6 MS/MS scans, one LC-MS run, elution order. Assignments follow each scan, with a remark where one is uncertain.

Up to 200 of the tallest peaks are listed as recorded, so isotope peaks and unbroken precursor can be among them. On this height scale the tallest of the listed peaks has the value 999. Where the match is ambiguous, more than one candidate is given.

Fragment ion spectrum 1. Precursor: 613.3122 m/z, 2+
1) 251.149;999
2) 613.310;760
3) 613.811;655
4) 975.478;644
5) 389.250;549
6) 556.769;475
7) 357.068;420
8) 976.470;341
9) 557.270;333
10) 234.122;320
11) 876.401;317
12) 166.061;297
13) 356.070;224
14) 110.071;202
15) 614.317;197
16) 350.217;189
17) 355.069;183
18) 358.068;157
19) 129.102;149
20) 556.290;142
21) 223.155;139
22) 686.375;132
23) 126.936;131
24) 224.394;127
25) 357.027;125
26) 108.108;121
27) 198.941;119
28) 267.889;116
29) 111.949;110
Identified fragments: 389.250 (y2 +K[GG]K); 876.401 (y6); 975.478 (y7 +V); 556.769 (y8^2 +H); 251.149 (b2 +LH); 350.217 (b3 +V); 129.102 (y1-18); 223.155 (a2); 613.310 (precursor^2); 110.071 (imm H); 557.270 (y8^2 isotope); 613.811 (precursor^2 isotope); 614.317 (precursor^2 2nd isotope)
Best candidate: LHVENEDK[GG]K 95%
Mods: a diglycine remnant of ubiquitin on K8 | Chemical formula: C51H84N16O19 | Precursor mass error: -0.0 ppm | Share of listed intensity explained: 65% | Order taken from the database: E4-D7, K8-K9

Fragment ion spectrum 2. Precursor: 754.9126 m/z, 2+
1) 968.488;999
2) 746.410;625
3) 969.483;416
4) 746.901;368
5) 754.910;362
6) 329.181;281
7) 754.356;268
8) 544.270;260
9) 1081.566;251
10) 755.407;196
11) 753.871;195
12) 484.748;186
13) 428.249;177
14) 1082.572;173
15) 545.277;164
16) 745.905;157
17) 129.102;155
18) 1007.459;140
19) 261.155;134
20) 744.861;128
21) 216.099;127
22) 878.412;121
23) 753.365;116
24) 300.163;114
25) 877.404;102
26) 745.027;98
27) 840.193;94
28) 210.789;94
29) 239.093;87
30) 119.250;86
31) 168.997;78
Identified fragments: 968.488 (y7); 484.748 (y7^2); 1081.566 (y8 +L); 216.099 (b2 +QS); 329.181 (b3 +L); 428.249 (b4 +V); 745.905 (precursor-18^2); 754.910 (precursor^2); 755.407 (precursor^2 isotope); 969.483 (y7 isotope); 1082.572 (y8 isotope)
Best candidate: QSLVLPHSTK[GG]ER 90%
Mods: a diglycine remnant of ubiquitin on K10 | Chemical formula: C64H109N21O21 | Precursor mass error: -0.0 ppm | Share of listed intensity explained: 49% | Order taken from the database: Q1-S2, P6-R12

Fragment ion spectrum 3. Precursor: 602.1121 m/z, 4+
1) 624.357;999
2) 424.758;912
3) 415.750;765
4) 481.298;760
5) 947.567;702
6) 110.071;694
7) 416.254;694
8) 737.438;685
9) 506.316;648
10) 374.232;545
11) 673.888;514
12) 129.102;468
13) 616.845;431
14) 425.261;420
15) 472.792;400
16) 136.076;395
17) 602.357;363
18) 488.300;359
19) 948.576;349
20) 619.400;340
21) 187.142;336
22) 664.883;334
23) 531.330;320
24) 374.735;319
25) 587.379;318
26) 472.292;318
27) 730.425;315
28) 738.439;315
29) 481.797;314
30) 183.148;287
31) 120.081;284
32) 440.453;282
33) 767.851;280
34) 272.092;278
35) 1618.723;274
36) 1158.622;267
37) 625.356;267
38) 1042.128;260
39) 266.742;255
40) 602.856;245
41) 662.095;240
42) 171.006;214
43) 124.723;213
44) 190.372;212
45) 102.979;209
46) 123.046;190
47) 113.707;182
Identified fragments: 624.357 (y5); 737.438 (y6 +L); 947.567 (y8 +PL); 616.845 (y11^2 +NGN); 506.316 (b4); 619.400 (b5 +L); 374.232 (b6^2 +Q); 424.758 (b7^2 +T); 481.298 (b8^2 +L); 587.379 (b10^2 +VL); 488.300 (b4-18); 730.425 (b6-17); 415.750 (b7-18^2); 472.292 (b8-18^2); 472.792 (b8-17^2); 110.071 (imm H); 374.735 (b6^2 isotope); 416.254 (b7-18^2 isotope); 425.261 (b7^2 isotope); 481.797 (b8^2 isotope); 625.356 (y5 isotope); 738.439 (y6 isotope); 948.576 (y8 isotope)
Best candidate: RLVHLQTLVLNGNPLLHAQLR 90%
Mods: none | Chemical formula: C108H185N35O27 | Precursor mass error: +0.6 ppm | Share of listed intensity explained: 63% | Order taken from the database: R1-H4, V9-L10, N11-N13, P14-L15, H17-R21

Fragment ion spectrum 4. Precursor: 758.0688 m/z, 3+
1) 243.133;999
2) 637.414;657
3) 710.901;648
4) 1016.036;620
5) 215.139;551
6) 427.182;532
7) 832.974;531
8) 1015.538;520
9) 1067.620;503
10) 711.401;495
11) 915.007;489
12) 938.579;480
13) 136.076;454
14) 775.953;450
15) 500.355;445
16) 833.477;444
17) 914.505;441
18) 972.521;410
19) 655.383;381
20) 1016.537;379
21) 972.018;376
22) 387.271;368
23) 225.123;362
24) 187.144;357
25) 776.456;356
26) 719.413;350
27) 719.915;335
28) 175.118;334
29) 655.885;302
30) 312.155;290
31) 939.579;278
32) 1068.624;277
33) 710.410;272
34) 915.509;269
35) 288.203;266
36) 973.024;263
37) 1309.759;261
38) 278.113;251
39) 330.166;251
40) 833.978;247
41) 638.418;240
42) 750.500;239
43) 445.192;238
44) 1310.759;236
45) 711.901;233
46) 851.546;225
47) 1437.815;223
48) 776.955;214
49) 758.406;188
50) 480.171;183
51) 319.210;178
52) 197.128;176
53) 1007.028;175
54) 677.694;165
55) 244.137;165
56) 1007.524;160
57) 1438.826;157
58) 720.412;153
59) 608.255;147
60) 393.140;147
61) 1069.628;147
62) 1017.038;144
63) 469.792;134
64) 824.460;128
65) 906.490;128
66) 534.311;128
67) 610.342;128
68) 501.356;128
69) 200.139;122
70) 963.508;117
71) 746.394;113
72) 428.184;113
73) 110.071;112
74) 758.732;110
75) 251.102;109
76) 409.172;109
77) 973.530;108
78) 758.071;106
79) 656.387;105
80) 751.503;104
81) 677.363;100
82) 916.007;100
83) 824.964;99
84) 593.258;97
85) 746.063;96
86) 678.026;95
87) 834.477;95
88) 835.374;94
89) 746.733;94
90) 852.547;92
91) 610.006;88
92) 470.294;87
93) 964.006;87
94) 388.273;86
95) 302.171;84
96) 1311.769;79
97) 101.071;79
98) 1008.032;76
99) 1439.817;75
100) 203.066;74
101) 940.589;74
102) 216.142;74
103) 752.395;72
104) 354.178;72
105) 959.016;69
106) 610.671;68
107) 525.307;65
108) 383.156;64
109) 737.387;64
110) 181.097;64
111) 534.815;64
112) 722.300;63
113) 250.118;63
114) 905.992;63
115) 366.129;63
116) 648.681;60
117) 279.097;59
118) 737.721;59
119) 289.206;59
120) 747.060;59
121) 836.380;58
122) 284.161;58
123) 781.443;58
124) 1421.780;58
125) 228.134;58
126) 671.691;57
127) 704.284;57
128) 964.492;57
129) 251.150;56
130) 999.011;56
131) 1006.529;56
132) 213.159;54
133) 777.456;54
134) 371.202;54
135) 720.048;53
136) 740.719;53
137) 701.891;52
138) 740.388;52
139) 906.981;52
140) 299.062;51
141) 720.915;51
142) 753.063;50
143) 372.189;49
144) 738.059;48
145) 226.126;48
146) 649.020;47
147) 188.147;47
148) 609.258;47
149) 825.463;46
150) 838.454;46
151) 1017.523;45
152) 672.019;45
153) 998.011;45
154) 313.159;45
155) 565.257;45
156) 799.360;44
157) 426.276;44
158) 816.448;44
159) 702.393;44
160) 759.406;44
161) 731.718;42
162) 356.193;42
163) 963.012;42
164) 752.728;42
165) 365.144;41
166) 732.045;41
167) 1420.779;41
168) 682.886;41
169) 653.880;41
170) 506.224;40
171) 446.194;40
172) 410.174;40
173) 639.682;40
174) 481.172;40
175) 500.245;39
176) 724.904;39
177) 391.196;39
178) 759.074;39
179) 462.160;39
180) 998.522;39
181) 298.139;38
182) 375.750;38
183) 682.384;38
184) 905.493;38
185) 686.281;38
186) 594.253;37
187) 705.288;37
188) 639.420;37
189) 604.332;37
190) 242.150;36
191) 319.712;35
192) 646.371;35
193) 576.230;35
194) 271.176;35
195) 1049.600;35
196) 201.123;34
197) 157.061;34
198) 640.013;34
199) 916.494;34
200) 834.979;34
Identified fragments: 175.118 (y1 +R); 288.203 (y2 +L); 677.694 (y15^3); 242.150 (b2 +QI); 371.202 (b5^2 +QK[GG]E); 1309.759 (b9); 655.383 (b9^2); 1437.815 (b10 +Q); 719.413 (b10^2); 964.492 (b14^2); 271.176 (y2-17); 1007.028 (y15-18^2); 225.123 (b2-17); 646.371 (b9-18^2); 1420.779 (b10-17); 710.410 (b10-18^2); 710.901 (b10-17^2); 101.071 (a1); 752.395 (precursor-17^3); 758.071 (precursor^3); 226.126 (b2-17 isotope); 289.206 (y2 isotope); 655.885 (b9^2 isotope); 656.387 (b9^2 2nd isotope); 678.026 (y15^3 isotope); 711.401 (b10-17^2 isotope); 711.901 (b10-17^2 2nd isotope); 719.915 (b10^2 isotope); 720.412 (b10^2 2nd isotope); 720.915 (b10^2 3rd isotope); 752.728 (precursor-17^3 isotope); 753.063 (precursor-17^3 2nd isotope); 758.406 (precursor^3 isotope); 1007.524 (y15-18^2 isotope); 1008.032 (y15-18^2 2nd isotope); 1310.759 (b9 isotope); 1311.769 (b9 2nd isotope); 1421.780 (b10-17 isotope); 1438.826 (b10 isotope); 1439.817 (b10 2nd isotope)
Best candidate: QIQK[GG]EIWRIQDVM[Oxidation]EGLR 85%
Mods: a diglycine remnant of ubiquitin on K4 and oxidation on M13 | Chemical formula: C98H162N30O30S | Precursor mass error: +2.3 ppm | Share of listed intensity explained: 24% | Order taken from the database: Q1-I2, Q3-E5, I6-I9, D11-E14

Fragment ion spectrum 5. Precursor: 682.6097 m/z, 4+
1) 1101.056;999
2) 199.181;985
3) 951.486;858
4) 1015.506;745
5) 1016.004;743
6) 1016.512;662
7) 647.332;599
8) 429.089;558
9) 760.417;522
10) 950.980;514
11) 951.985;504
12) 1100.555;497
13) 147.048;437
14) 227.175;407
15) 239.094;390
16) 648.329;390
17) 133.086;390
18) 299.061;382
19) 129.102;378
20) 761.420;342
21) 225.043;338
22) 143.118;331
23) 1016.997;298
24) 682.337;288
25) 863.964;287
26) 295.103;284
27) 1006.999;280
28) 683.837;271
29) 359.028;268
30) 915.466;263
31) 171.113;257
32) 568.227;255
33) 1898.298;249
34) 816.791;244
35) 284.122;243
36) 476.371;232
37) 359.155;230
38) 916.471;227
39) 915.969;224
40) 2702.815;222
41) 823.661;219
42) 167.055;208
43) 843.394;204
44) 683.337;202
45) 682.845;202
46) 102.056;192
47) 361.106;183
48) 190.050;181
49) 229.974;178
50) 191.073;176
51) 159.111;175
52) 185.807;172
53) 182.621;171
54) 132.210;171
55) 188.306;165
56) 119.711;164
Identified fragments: 647.332 (y6); 760.417 (y7 +I); 915.466 (y15^2); 950.980 (y16^2 +A); 1015.506 (y17^2 +E); 1100.555 (y19^2 +GI); 227.175 (b2 +IL); 129.102 (y1-18); 1006.999 (y17-17^2); 199.181 (a2); 359.155 (DSVG internal); 102.056 (imm E); 761.420 (y7 isotope); 915.969 (y15^2 isotope); 916.471 (y15^2 2nd isotope); 951.486 (y16^2 isotope); 951.985 (y16^2 2nd isotope); 1016.004 (y17^2 isotope); 1016.512 (y17^2 2nd isotope); 1101.056 (y19^2 isotope)
Best candidate: ILDSVGIEADDDRLNK[GG]VISELNGK 90%
Mods: a diglycine remnant of ubiquitin on K16 | Chemical formula: C115H195N33O43 | Precursor mass error: +0.4 ppm | Share of listed intensity explained: 52% | Order taken from the database: D3-V5, G6-I7, D10-V17, S19-K24

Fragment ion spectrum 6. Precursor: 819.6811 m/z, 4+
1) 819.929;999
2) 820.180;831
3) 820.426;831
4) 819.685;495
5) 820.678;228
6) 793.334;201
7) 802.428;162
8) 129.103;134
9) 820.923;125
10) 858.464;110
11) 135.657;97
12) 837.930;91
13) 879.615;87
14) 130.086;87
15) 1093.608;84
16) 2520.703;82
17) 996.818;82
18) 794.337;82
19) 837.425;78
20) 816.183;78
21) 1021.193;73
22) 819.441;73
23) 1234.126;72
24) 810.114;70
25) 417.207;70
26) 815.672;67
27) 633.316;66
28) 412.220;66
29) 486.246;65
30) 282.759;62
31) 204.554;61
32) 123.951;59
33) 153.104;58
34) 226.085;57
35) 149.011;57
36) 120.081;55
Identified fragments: 858.464 (y15^2); 1093.608 (y19^2); 486.246 (b4); 633.316 (b5 +F); 793.334 (b6 +C[Carbamidomethyl]); 837.425 (b14^2); 129.103 (y1-18); 130.086 (y1-17); 819.685 (precursor^4); 412.220 (PTVN internal); 120.081 (imm F); 794.337 (b6 isotope); 819.929 (precursor^4 isotope); 820.180 (precursor^4 2nd isotope); 820.426 (precursor^4 3rd isotope); 837.930 (b14^2 isotope)
Best candidate: RNQSFC[Carbamidomethyl]PTVNLDKLWTLVSEQTRVNAAK 60%

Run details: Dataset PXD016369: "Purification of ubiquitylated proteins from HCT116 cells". Species sampled: Homo sapiens. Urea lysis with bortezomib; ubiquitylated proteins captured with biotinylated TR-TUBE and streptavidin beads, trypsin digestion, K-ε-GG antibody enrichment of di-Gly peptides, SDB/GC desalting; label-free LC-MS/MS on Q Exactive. Sample conditions: strain: HCT116; material: cells; health: colon carcinoma; treatment: untreated; dose: 0 M; time: 0 min; extract: di-Gly peptide enrichment of TUBE-captured ubiquitylated proteins. Proteins were cut into peptides with trypsin. The spectra were recorded on Q Exactive.